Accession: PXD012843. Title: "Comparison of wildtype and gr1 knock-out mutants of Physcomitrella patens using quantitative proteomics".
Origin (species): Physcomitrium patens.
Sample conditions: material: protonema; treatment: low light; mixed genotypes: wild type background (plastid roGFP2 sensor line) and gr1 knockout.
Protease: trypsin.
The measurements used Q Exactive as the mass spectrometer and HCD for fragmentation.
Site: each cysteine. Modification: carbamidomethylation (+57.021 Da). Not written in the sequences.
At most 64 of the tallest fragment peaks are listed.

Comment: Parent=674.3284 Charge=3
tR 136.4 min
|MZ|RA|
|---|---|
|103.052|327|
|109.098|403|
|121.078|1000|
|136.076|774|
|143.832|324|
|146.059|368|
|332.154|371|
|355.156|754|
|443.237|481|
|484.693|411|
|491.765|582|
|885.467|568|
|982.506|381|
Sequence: MPADYNIYAPPPVTETNK (low, 60%)
Observed mass: 2019.963 Da
Annotation:
* 885.47 = y8
* 443.24 = y8(2+)
* 982.51 = y9
* 491.77 = y9(2+)
* 136.08 = immonium Y